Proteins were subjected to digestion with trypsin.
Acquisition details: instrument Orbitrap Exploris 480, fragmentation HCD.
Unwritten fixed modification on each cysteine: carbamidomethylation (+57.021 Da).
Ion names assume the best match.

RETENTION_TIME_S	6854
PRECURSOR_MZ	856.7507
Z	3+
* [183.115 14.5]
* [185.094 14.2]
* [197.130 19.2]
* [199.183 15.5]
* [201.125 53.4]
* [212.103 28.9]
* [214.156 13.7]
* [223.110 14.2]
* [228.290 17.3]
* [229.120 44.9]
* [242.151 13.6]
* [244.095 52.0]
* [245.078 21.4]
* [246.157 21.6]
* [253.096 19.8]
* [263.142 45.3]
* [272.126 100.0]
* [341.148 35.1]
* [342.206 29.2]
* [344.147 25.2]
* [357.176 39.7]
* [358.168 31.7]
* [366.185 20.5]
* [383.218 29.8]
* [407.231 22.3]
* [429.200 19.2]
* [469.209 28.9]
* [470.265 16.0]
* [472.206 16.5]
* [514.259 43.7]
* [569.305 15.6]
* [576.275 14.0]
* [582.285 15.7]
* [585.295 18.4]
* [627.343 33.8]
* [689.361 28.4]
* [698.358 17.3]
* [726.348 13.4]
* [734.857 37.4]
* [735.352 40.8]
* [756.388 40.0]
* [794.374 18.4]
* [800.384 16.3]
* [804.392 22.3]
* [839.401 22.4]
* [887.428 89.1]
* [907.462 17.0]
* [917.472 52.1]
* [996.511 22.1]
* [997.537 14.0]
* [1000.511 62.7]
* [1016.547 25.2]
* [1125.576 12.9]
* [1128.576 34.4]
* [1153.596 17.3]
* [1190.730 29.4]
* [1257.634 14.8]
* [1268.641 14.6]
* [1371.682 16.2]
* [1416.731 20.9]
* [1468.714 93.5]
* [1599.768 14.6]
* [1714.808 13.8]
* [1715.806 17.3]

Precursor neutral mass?
It is 2567.230 Da, since (m/z − 1.00728) × 3 gives that value.

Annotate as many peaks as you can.
246.157: y2 +AR | 383.218: y3 +H | 514.259: y4 +M | 627.343: y5 +L | 756.388: y6 +E | 887.428: y7 +M | 1000.511: y8 +L | 1128.576: y9 +Q | 1257.634: y10 +E | 1468.714: y12 +PN | 734.857: y12++ | 1599.768: y13 +M | 800.384: y13++ | 272.126: b3 +GVD | 366.185: y3-NH3 | 726.348: y12-NH3++ | 341.148: internal PNE | 342.206: internal LLD | 344.147: internal DLD | 357.176: internal LDQ | 469.209: internal PNEQ | 470.265: internal LDQL | 472.206: internal DLDQ | 735.352: y12++ isotope

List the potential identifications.
GVDLDQLLDMPNEQLMELMHAR (99%)